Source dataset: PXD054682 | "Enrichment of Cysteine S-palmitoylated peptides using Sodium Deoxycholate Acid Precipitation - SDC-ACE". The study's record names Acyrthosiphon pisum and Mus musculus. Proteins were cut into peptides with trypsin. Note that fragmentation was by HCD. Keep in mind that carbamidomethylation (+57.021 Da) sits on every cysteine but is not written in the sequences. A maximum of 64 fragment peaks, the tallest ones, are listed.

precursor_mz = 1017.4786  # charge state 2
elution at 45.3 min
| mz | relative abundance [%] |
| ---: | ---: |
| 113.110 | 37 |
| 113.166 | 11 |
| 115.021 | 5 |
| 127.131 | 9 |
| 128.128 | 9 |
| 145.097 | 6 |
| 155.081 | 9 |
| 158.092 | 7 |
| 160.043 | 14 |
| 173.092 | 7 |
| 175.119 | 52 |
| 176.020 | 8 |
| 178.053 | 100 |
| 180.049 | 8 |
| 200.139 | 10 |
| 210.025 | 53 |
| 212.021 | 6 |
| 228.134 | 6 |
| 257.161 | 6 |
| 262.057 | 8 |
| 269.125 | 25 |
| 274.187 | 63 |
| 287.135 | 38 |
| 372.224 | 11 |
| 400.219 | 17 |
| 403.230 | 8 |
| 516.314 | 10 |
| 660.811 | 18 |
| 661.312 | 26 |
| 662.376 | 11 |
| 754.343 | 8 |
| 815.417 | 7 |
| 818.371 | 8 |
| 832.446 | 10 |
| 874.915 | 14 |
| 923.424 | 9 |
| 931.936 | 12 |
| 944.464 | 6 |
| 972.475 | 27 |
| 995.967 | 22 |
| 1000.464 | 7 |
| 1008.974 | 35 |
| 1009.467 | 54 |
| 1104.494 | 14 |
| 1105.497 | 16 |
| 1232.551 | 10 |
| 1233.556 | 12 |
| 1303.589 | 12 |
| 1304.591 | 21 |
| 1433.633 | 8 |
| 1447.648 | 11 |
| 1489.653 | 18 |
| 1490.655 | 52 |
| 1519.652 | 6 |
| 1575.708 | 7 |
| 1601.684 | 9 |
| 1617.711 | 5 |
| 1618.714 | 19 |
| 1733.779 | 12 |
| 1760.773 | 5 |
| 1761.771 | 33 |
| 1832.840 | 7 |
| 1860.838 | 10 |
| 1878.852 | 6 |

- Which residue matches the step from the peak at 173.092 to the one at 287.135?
  The spacing of 114.043 matches asparagine (N), whose residue mass is 114.043.

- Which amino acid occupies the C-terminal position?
  R = arginine.

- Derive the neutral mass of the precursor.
  2032.943 Da, where the mass equals 2 times (m/z − 1.00728).

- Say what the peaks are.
  175.119 → y1
274.187 → y2
403.230 → y3
516.314 → y4
832.446 → y6
660.811 → y10++
173.092 → b2
287.135 → b3
400.219 → b4
1760.773 → b15
158.092 → y1-NH3
257.161 → y2-NH3
815.417 → y6-NH3
944.464 → y7-NH3
1104.494 → y8-NH3
1232.551 → y9-NH3
1303.589 → y10-NH3
1489.653 → y12-NH3
1617.711 → y13-NH3
155.081 → b2-H2O
269.125 → b3-H2O
145.097 → a2
372.224 → a4
1008.974 → parent-NH3++
661.312 → y10++ isotope
1009.467 → parent-NH3++ isotope
1105.497 → y8-NH3 isotope
1233.556 → y9-NH3 isotope

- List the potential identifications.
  {"ATNLQGEAQCECRLEVR": "99%"}

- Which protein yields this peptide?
  Myosin-binding protein C, cardiac-type (Mybpc3, O70468, Mus musculus), residues 1251 to 1267.